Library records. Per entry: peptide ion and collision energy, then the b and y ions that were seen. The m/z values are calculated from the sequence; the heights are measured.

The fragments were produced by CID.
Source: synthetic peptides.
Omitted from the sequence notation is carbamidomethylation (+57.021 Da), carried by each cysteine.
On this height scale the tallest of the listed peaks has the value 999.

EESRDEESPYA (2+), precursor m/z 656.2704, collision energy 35
253.118 70 y2
259.092 10 b2
350.171 759 y3
437.203 330 y4
438.173 30 b7++
481.689 20 b8++
502.226 60 b4
527.228 50 y9++
530.215 180 b9++
566.246 130 y5
611.747 999 b10++
617.253 230 b5
746.295 50 b6
810.315 30 y7
875.338 280 b7
962.370 899 b8
966.416 10 y8
1053.448 80 y9

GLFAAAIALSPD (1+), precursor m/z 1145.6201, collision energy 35
531.293 20 b6
615.335 10 y6
644.377 40 b7
715.414 130 b8
757.409 20 y8
828.498 270 b9
915.530 999 b10
1012.583 70 b11
1088.599 20 y11

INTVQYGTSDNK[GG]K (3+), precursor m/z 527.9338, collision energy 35
228.134 240 b2
252.150 50 y3++
309.664 30 y4++
329.182 100 b3
353.180 190 y5++
389.251 60 y2
403.704 80 y6++
428.250 120 b4
432.215 150 y7++
503.294 300 y3
513.746 180 y8++
556.309 80 b5
577.775 250 y9++
618.321 280 y4
627.310 310 y10++
677.833 999 y11++
705.353 260 y5
718.344 50 b12++
719.372 40 b6
734.855 450 y12++
776.394 20 b7
806.400 70 y6
863.422 50 y7
1026.485 10 y8

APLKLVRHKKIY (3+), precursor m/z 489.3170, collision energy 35
169.097 59 b2
182.081 176 y1
282.181 59 b3
295.165 147 y2
389.769 118 b7++
410.276 59 b4
423.260 441 y3
458.298 88 b8++
472.295 118 y7++
522.345 264 b9++
523.360 264 b5
528.837 352 y8++
551.355 118 y4
586.393 441 b10++
592.885 734 y9++
622.429 29 b6
642.935 970 b11++
649.427 999 y10++
688.414 118 y5
697.953 617 y11++

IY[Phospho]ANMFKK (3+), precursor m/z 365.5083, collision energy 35
147.113 90 y1
211.642 30 y3++
275.208 70 y2
277.162 60 y4++
334.183 70 y5++
357.121 140 b2
422.276 230 y3
428.158 40 b3
474.706 20 b7++
491.217 999 y7++
542.201 210 b4
553.317 50 y4
667.360 20 y5
673.242 60 b5

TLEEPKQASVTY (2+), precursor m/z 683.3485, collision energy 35
215.139 50 b2
283.129 519 y2
344.182 60 b3
382.197 30 y3
447.240 10 y8++
469.229 40 y4
473.224 180 b4
492.753 20 b9++
511.761 20 y9++
540.266 20 y5
542.288 140 b10++
570.277 80 b5
576.283 110 y10++
592.812 999 b11++
668.325 10 y6
796.420 10 y7
826.430 40 b7
893.473 290 y8
897.468 120 b8
984.500 100 b9
1022.515 90 y9
1083.568 859 b10
1151.558 100 y10
1184.616 60 b11

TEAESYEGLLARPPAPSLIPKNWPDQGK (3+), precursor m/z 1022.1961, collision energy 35
332.193 60 y3
431.177 50 b4
447.220 20 y4
518.209 20 b5
535.275 110 y9++
544.273 130 y5
591.817 30 y10++
648.359 30 y11++
660.825 30 b12++
681.273 30 b6
691.875 20 y12++
709.352 20 b13++
730.352 90 y6
740.401 150 y13++
775.920 60 y14++
793.396 90 b15++
810.315 50 b7
841.923 20 b16++
844.395 110 y7
867.337 50 b8
872.973 999 y16++
885.439 60 b17++
941.981 110 b18++
951.023 470 y17++
972.490 20 y8
980.421 120 b9
986.542 969 y18++
998.523 220 b19++
1043.084 589 y19++
1047.049 20 b20++
1069.542 729 y9
1093.505 130 b10
1099.626 310 y20++
1111.097 40 b21++
1128.137 869 y21++
1164.542 110 b11
1168.118 80 b22++
1182.627 60 y10
1192.658 559 y22++
1261.158 130 b23++
1274.190 340 y23++
1295.711 10 y11
1309.684 30 b24++
1317.706 529 y24++
1320.643 539 b12
1367.198 70 b25++
1382.743 140 y12
1417.745 370 y26++
1459.738 20 b27++
1479.795 90 y13
1482.267 40 y27++
1585.786 80 b15
1744.938 20 y16
1882.954 10 b18
1996.039 50 b19

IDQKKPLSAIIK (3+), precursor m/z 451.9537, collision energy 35
147.113 64 y1
229.118 258 b2
260.197 64 y2
307.187 64 b5++
355.713 258 b6++
357.177 129 b3
371.247 580 y7++
373.281 64 y3
412.255 64 b7++
435.295 161 y8++
444.318 64 y4
485.272 32 b4
491.290 64 b9++
499.342 129 y9++
531.350 258 y5
547.832 193 b10++
563.371 580 y10++
604.374 193 b11++
613.367 290 b5
620.885 999 y11++
644.434 97 y6
710.420 32 b6
741.487 258 y7
869.582 64 y8

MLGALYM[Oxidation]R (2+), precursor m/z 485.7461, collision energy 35
175.119 20 y1
245.132 230 b2
302.153 60 b3
322.154 40 y2
363.684 20 y6++
373.190 130 b4
420.226 70 y7++
598.302 250 y4
649.338 20 b6
669.339 60 y5
726.360 999 y6
796.373 20 b7
839.444 80 y7

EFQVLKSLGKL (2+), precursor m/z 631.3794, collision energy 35
259.171 148 y5++
260.197 74 y2
277.118 74 b2
317.218 148 y3
405.177 296 b3
429.295 74 y8++
430.302 111 y4
473.274 111 b8++
493.324 296 y9++
501.785 111 b9++
504.245 222 b4
517.334 444 y5
565.832 999 b10++
566.858 740 y10++
617.329 333 b5
645.429 444 y6
745.424 37 b6
758.513 851 y7
832.456 148 b7
857.582 518 y8
945.540 185 b8
985.640 185 y9
1002.562 222 b9

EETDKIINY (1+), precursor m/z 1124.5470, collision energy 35
475.167 40 b4
522.292 10 y4
603.262 220 b5
650.387 130 y5
716.346 879 b6
765.414 90 y6
829.430 999 b7
866.462 170 y7
943.473 460 b8
995.504 60 y8

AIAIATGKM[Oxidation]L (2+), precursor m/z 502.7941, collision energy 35
185.128 290 b2
256.166 470 b3
279.137 180 y2
318.673 280 y6++
363.729 30 b8++
369.250 350 b4
375.215 30 y7++
407.232 90 y3
410.733 190 y8++
437.247 969 b9++
440.287 320 b5
464.254 500 y4
467.276 120 y9++
541.334 290 b6
565.301 589 y5
598.356 70 b7
636.339 999 y6
726.451 609 b8
749.423 250 y7
820.460 450 y8
873.486 450 b9

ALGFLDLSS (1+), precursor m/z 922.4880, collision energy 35
389.218 50 b4
421.193 10 y4
502.302 70 b5
534.277 40 y5
617.329 300 b6
681.345 40 y6
730.413 999 b7
738.367 120 y7
817.445 659 b8
851.451 10 y8

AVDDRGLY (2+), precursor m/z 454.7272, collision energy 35
171.113 200 b2
182.081 440 y1
286.140 40 b3
295.165 30 y2
352.187 10 y3
364.190 70 b7++
369.674 20 y6++
401.167 10 b4
419.209 40 y7++
508.288 30 y4
557.268 30 b5
614.289 50 b6
623.315 60 y5
727.373 889 b7
738.342 999 y6